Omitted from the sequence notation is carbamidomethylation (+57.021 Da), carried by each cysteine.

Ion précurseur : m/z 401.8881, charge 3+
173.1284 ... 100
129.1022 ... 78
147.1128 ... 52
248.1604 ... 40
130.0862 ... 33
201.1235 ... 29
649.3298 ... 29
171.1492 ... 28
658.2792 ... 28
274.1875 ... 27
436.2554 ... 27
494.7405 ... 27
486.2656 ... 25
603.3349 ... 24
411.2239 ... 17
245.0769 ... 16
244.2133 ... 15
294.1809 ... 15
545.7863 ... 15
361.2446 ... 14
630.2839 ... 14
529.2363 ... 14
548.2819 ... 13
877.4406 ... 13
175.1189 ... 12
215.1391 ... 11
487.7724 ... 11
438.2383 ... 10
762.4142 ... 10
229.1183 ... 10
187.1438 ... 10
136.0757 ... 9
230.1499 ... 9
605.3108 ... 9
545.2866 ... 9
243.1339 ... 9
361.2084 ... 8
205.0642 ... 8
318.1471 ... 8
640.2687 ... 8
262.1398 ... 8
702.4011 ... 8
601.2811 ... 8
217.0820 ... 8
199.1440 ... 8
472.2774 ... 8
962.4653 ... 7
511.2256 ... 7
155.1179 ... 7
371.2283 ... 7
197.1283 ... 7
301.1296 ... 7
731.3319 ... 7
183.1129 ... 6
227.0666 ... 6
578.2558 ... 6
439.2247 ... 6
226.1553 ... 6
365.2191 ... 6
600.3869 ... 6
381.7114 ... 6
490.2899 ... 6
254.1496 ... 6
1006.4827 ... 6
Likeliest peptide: IKELDDEITK 99%
Matched intensity: 28%
Backbone bonds with an ion: 8 of 9
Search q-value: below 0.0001
Protein: Myosin heavy chain (EHI_110180, C4LU72)
Order not fixed by the main ion series: L4-D5
Peak labels: 129.1022 (y1-H2O) | 147.1128 (y1) | 248.1604 (y2) | 130.0862 (y1-NH3) | 545.7863 (y9^2) | 361.2446 (y3) | 230.1499 (y2-H2O) | 605.3108 (y5) | 472.2774 (y4-H2O) | 962.4653 (y8) | 371.2283 (b3) | 490.2899 (y4)
Likely also present: ERENEIAAFK [z=3] - 294.1809 (y2) | 365.2191 (y3) | 436.2554 (y4) | 529.2363 (b4) | 658.2792 (b5)

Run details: The sample material stems from Entamoeba histolytica HM-1:IMSS. Enzymatic digestion was performed using trypsin. The instrument was Orbitrap Fusion Lumos.